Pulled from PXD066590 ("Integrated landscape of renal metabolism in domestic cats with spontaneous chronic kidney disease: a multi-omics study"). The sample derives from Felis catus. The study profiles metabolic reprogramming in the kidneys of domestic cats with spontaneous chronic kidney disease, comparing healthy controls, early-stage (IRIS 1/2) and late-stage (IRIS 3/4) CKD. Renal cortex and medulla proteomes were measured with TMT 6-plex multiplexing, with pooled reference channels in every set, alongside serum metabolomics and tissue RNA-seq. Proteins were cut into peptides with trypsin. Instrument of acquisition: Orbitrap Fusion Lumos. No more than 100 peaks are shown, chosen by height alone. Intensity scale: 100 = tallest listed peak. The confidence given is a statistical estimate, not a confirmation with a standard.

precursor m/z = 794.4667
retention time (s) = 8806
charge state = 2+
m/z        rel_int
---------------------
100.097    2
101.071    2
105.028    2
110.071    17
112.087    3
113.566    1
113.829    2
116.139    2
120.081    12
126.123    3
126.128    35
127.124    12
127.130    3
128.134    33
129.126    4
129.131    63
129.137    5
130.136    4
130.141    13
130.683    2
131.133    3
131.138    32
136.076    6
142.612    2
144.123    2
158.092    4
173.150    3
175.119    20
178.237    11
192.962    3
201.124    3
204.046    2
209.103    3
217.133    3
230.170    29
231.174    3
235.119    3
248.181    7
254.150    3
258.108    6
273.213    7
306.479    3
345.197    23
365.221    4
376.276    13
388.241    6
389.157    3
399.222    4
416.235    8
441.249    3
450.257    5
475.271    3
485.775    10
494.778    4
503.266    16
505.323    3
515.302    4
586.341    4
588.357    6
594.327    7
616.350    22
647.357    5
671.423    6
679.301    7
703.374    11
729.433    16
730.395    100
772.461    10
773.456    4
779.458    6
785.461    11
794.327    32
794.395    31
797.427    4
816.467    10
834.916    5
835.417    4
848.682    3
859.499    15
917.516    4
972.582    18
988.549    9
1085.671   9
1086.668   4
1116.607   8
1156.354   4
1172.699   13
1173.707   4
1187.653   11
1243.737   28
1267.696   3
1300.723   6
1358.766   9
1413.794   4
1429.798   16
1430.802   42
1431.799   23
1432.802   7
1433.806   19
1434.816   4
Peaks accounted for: Q immonium at 101.071 | R-NH3 immonium at 112.087 | reporter at 126.123 | reporter at 126.128 | reporter at 127.124 | reporter at 127.130 | reporter at 128.134 | reporter at 129.126 | reporter at 129.131 | reporter at 129.137 | reporter at 130.136 | reporter at 130.141 | reporter at 131.133 | reporter at 131.138 | y1-NH3 at 158.092 | y1 at 175.119 | intact tag at 230.170 | intact tag 13C at 231.174 | b1 at 345.197 | a2 at 388.241 | b2 at 416.235 | a3 at 475.271 | b3 at 503.266 | a4 at 588.357 | b4 at 616.350 | y6 at 671.423 | b5 at 729.433 | y7 at 772.461 | precursor-H2O^2+ at 785.461 | b6 at 816.467 | y8 at 859.499 | b7 at 917.516 | y9 at 972.582 | b8 at 988.549 | y10 at 1085.671 | y10 13C at 1086.668 | b9 at 1116.607 | y11 at 1172.699 | y11 13C at 1173.707 | b10 at 1187.653 | y12 at 1243.737 | b11 at 1300.723
Possible identities:
#1 (tmt)-DASLLSTAQALLR: firm, 99%
Formula: C66[13C]4H123N18[15N]O22
Calculated mass: 1586.9195 Da
Matched intensity: 51%
Protein match: NAD(+) diphosphatase (NUDT13, A0ABI7ZQ66)
Measured neutral mass: 1586.919 Da
Stretches of unproven order: none